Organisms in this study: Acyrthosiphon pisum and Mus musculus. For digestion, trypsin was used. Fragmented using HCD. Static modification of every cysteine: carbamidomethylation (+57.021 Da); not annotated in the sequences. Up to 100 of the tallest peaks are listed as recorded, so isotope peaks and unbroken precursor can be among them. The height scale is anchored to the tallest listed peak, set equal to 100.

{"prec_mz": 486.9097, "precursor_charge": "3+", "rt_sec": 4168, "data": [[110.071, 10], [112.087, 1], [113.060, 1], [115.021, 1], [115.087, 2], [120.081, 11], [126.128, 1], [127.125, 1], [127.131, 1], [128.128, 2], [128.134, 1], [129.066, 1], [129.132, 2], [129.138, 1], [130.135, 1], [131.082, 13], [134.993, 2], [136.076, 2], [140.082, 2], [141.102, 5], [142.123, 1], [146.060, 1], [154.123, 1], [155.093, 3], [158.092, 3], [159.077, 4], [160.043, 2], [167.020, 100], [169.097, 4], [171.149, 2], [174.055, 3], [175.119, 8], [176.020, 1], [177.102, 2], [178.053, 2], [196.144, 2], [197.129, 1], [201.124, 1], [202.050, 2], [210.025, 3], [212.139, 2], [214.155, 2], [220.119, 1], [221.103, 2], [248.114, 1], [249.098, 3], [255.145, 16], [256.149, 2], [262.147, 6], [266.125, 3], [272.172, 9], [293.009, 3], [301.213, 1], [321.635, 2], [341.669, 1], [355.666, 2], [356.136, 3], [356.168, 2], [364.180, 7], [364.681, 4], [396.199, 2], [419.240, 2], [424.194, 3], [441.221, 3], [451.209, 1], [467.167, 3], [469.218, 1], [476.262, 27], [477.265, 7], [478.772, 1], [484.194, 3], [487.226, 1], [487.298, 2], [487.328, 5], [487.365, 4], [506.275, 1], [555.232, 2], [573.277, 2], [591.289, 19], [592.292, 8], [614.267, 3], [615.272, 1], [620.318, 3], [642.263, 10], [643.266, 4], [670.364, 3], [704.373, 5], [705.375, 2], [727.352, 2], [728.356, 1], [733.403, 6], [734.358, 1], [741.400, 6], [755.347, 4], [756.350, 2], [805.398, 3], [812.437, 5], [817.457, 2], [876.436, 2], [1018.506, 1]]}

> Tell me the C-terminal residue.
Arginine (R).

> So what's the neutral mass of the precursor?
1457.707 Da, where the mass equals 3 times (m/z − 1.00728).

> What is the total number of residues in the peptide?
It has 12 residues.

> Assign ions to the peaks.
imm(H) 110.071
imm(R-NH3) 112.087
imm(F) 120.081
a2 131.082
y1-NH3 158.092
b2 159.077
y1 175.119
y2-NH3 255.145
y2-NH3 13C 256.149
y2 272.172
b5^2 321.635
a4 396.199
y3 419.240
b4 424.194
int HW[+31.9898]L 469.218
y4 476.262
y4 13C 477.265
int QHW[+31.9898] 484.194
int AQHW[+31.9898] 555.232
y5-H2O 573.277
y5 591.289
y5 13C 592.292
a5 614.267
a5 13C 615.272
b5 642.263
b5 13C 643.266
y6 704.373
y6 13C 705.375
a6 727.352
a6 13C 728.356
b6 755.347
b6 13C 756.350
y7 817.457
y8-NH3 1018.506

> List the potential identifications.
SAQHW[+31.9898]LLDGFPR (very likely)

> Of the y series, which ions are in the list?
y1, y2, y3, y4, y5, y6 and y7.

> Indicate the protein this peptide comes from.
Adenylate kinase 4, mitochondrial (Ak4, Q9WUR9, Mus musculus), residues 81 to 92.

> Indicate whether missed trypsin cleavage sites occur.
No missed sites.